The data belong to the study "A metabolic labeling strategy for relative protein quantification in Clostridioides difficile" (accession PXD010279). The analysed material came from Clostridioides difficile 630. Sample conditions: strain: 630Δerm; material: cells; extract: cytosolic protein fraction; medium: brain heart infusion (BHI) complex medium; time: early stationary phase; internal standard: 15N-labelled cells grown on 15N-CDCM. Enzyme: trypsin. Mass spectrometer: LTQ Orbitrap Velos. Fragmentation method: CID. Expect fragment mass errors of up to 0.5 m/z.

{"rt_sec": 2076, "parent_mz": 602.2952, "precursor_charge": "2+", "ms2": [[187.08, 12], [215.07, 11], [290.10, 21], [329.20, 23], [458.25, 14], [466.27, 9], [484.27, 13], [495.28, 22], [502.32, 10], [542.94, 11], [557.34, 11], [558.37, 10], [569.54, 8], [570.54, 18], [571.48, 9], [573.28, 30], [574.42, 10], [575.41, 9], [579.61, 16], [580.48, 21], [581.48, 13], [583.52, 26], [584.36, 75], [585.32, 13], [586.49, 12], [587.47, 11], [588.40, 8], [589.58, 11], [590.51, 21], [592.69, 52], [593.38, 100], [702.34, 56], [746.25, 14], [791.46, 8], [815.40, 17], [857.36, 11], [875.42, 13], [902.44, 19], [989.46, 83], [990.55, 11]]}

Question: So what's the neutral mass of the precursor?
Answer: 1202.576 Da, from (m/z − 1.00728) × 2.

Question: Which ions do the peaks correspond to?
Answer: 329.20: y3; 458.25: y4; 573.28: y5; 702.34: y6; 815.40: y7; 902.44: y8; 989.46: y9; 495.28: y9 2+; 215.07: b2; 502.32: b5; 746.25: b7; 875.42: b8; 484.27: b5-H2O; 857.36: b8-H2O; 187.08: a2; 593.38: prec-H2O 2+; 574.42: y5 M+1; 990.55: y9 M+1

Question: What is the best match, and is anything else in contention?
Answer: TLSSLEDEPGR
Probability correct: 99%

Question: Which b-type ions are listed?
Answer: b2, b5, b7 and b8.

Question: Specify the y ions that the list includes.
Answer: y3, y4, y5, y6, y7, y8 and y9.

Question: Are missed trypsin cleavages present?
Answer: No.